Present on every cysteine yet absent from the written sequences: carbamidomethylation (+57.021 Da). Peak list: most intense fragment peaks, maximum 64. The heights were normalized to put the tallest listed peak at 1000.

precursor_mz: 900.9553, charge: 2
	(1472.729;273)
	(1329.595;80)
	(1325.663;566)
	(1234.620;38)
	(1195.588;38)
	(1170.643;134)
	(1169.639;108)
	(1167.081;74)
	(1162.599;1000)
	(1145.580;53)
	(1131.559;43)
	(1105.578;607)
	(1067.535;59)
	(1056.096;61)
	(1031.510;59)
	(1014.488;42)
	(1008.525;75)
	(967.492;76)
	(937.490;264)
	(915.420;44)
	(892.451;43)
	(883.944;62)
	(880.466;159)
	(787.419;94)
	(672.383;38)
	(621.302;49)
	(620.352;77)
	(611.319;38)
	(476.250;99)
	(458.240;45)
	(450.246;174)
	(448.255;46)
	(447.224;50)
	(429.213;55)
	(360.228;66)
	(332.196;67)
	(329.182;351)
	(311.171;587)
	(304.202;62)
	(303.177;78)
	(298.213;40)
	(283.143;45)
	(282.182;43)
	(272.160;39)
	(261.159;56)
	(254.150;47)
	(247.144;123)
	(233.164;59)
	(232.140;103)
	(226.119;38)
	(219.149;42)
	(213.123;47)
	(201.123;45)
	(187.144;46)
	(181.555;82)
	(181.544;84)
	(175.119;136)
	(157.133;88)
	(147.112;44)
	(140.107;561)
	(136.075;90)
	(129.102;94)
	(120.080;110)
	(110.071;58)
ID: GSK[Propionyl]FYGPAGPYGIFAGR, probability 0.90
Modified residues: propionylation on K3 | Elemental formula: C86H121N21O22 | Precursor mass error: -1.9 ppm | From protein: Membrane-associated progesterone receptor component 2 (PGRMC2, O15173) | Position in protein: 133-149 | Taxon: Homo sapiens | Neutral mass: 1799.896 Da | Order not shown by the fragments: G1-K3, P10-Y11, G12-I13
Annotated peaks: [(120.08, "imm F"), (136.08, "imm Y"), (175.12, "y1"), (226.12, "internal-GPA"), (232.14, "y2"), (233.16, "internal-IF-CO"), (254.15, "internal-SK[Propionyl]-H2O"), (261.16, "internal-IF"), (272.16, "internal-SK[Propionyl]"), (303.18, "y3"), (304.20, "internal-K[Propionyl]F-CO"), (311.17, "b3-H2O"), (329.18, "b3"), (332.20, "internal-K[Propionyl]F"), (448.26, "a4"), (450.25, "y4"), (458.24, "b4-H2O"), (476.25, "b4"), (620.35, "y6"), (621.30, "b5-H2O"), (880.47, "y8"), (892.45, "precursor-NH3++"), (937.49, "y9"), (1008.53, "y10"), (1105.58, "y11"), (1145.58, "y12-NH3"), (1162.60, "y12"), (1325.66, "y13"), (1472.73, "y14")]

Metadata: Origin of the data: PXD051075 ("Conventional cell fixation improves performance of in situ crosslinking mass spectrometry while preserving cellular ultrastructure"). The study covers Escherichia coli and Homo sapiens. Recorded for this sample: strain: A549; material: cells; treatment: 4% formaldehyde fixation; dose: 1 mM labeling reagent; time: 30 min labeling; medium: Ham's F-12K with 10% FBS. enzyme=trypsin. Data were collected with HCD fragmentation on Orbitrap Eclipse.